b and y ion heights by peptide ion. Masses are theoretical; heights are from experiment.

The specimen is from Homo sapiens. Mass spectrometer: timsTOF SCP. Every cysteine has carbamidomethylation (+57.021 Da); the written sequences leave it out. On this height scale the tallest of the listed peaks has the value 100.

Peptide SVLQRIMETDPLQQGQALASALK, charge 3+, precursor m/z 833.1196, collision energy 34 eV
pico 418.266 intens. 53 y4
pico 602.387 intens. 64 y6
pico 635.827 intens. 59 b11++
pico 662.883 intens. 80 y13++
pico 673.424 intens. 54 y7
pico 858.504 intens. 100 y9
pico 1114.621 intens. 21 y11
pico 1156.126 intens. 86 y21++

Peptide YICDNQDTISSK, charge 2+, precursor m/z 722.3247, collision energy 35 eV
pico 234.145 intens. 33 y2
pico 277.155 intens. 14 b2
pico 321.177 intens. 100 y3
pico 434.261 intens. 58 y4
pico 437.185 intens. 91 b3
pico 535.309 intens. 27 y5
pico 552.212 intens. 27 b4
pico 650.336 intens. 90 y6
pico 666.255 intens. 25 b5
pico 778.394 intens. 30 y7
pico 794.314 intens. 32 b6
pico 892.437 intens. 70 y8
pico 909.341 intens. 18 b7
pico 1007.464 intens. 55 y9
pico 1010.388 intens. 16 b8
pico 1167.495 intens. 90 y10
pico 1210.505 intens. 21 b10
pico 1280.579 intens. 10 y11

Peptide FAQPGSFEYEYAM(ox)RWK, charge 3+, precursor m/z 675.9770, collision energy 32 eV
pico 347.171 intens. 36 b3
pico 489.293 intens. 50 y3
pico 588.278 intens. 16 b6
pico 636.329 intens. 47 y4
pico 646.292 intens. 87 y9++
pico 719.827 intens. 100 y10++
pico 840.380 intens. 81 y13++
pico 864.389 intens. 86 b8
pico 870.429 intens. 68 y6
pico 999.472 intens. 35 y7

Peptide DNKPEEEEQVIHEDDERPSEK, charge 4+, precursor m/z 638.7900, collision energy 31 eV
pico 230.077 intens. 41 b2
pico 308.674 intens. 68 y5++
pico 358.172 intens. 30 b3
pico 373.196 intens. 100 y6++
pico 421.680 intens. 19 b7++
pico 460.240 intens. 39 y4
pico 486.201 intens. 62 b8++
pico 488.223 intens. 46 y8++
pico 552.744 intens. 51 y9++
pico 621.273 intens. 62 y10++
pico 677.815 intens. 61 y11++
pico 713.310 intens. 31 b6
pico 727.350 intens. 80 y12++
pico 745.384 intens. 23 y6
pico 789.358 intens. 46 b13++
pico 791.379 intens. 44 y13++
pico 842.353 intens. 18 b7
pico 846.871 intens. 39 b14++
pico 855.900 intens. 45 y14++
pico 860.411 intens. 42 y7
pico 904.384 intens. 42 b15++
pico 920.421 intens. 59 y15++
pico 975.438 intens. 23 y8
pico 984.943 intens. 4 y16++
pico 1099.454 intens. 28 b9
pico 1104.480 intens. 8 y9
pico 1241.539 intens. 29 y10

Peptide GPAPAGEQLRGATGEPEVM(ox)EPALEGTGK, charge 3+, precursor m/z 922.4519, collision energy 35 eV
pico 362.203 intens. 34 y4
pico 491.246 intens. 29 y5
pico 580.273 intens. 44 b7
pico 687.334 intens. 55 y13++
pico 696.847 intens. 75 b15++
pico 772.420 intens. 57 y8
pico 830.890 intens. 62 y16++
pico 859.429 intens. 73 b18++
pico 901.463 intens. 47 y9
pico 977.516 intens. 15 b10
pico 997.468 intens. 100 b20++
pico 1147.566 intens. 19 y11
pico 1202.576 intens. 73 b24++

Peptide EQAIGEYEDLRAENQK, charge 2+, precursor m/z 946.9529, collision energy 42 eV
pico 329.146 intens. 14 b3
pico 389.214 intens. 86 y3
pico 442.230 intens. 100 b4
pico 589.294 intens. 42 y5
pico 628.294 intens. 52 b6
pico 745.395 intens. 35 y6
pico 920.400 intens. 64 b8
pico 1635.797 intens. 14 y14

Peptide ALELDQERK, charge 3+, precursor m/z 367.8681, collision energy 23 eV
pico 303.214 intens. 59 y2
pico 338.175 intens. 38 y5++
pico 394.717 intens. 64 y6++
pico 432.257 intens. 77 y3
pico 459.238 intens. 100 y7++
pico 515.780 intens. 79 y8++
pico 560.315 intens. 59 y4
pico 675.342 intens. 48 y5
pico 788.426 intens. 64 y6
pico 799.383 intens. 24 b7
pico 917.469 intens. 25 y7

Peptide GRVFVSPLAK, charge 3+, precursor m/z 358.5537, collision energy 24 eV
pico 218.150 intens. 48 y2
pico 331.234 intens. 30 y3
pico 428.287 intens. 100 y4
pico 460.267 intens. 84 b4
pico 515.319 intens. 58 y5
pico 559.335 intens. 79 b5
pico 646.367 intens. 48 b6

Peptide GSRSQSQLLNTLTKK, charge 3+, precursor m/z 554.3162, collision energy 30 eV
pico 275.208 intens. 34 y2
pico 366.175 intens. 91 b7++
pico 376.255 intens. 100 y3
pico 409.261 intens. 51 y7++
pico 422.717 intens. 39 b8++
pico 489.340 intens. 42 y4
pico 516.253 intens. 57 b5
pico 573.348 intens. 68 y10++
pico 586.805 intens. 39 b11++
pico 590.387 intens. 44 y5
pico 603.284 intens. 57 b6
pico 704.430 intens. 31 y6
pico 731.343 intens. 76 b7
pico 817.514 intens. 36 y7
pico 844.427 intens. 43 b8
pico 930.598 intens. 28 y8
pico 957.511 intens. 41 b9